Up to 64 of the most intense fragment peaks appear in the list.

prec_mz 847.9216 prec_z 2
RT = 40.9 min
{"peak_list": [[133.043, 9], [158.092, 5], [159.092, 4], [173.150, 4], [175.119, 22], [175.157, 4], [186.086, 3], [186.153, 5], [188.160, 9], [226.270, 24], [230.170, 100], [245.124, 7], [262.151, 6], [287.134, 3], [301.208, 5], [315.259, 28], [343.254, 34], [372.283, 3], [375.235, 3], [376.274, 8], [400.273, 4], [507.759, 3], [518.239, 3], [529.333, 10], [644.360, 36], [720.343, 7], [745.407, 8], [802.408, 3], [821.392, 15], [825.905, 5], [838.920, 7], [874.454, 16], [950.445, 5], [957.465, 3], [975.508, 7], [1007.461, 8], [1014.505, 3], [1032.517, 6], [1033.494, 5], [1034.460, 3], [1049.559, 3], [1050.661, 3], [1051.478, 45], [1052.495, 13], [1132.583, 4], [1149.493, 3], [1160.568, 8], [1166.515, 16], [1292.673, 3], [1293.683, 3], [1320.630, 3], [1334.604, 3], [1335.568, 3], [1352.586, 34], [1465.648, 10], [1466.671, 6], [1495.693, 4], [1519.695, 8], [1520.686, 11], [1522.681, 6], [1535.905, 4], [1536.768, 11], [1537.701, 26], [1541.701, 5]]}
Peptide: (+229.16)-LWDTETGQC(+57.02)ISR, probability 99%
Molecular formula: C69[13C]4H116N19[15N]O24S | Calculated monoisotopic mass: 1693.8297 Da | Share of listed intensity explained: 69% | Bonds covered: 11 of 11 | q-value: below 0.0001 | From protein: Pre-mRNA-processing factor 17 (CDC40, O60508) | Taxon: Homo sapiens | Observed mass: 1693.829 Da
Peak identities:
m/z 230.170: intact tag
m/z 1051.478: y9
m/z 644.360: b3
m/z 343.254: b1
m/z 1352.586: y11
m/z 315.259: a1
m/z 175.119: y1
m/z 1166.515: y10
m/z 874.454: b5
m/z 821.392: y7
m/z 529.333: b2
m/z 133.043: Imm-C(cam)
m/z 1160.568: b8
m/z 745.407: b4
m/z 720.343: y6
m/z 975.508: b6
m/z 245.124: y2-NH3
m/z 838.920: p-H2O²⁺
m/z 262.151: y2
m/z 1032.517: b7
m/z 950.445: y8
m/z 158.092: y1-NH3
m/z 159.092: Imm-W
m/z 1132.583: a8
m/z 1320.630: b9
m/z 375.235: y3
m/z 1335.568: y11-NH3
m/z 1014.505: b7-H2O
m/z 287.134: internal-TGQ
m/z 518.239: y4-NH3
m/z 1149.493: y10-NH3
m/z 186.086: internal-GQ
m/z 1034.460: y9-NH3

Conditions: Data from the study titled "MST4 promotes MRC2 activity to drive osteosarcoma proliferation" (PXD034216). Derived from Homo sapiens. Recorded for this sample: strain: SaOS-2; material: osteosarcoma cells; tmt mix: MST4 overexpression and empty vector control, three replicates each. Protease for the digest: trypsin. How were the spectra acquired? On Orbitrap Fusion, using HCD.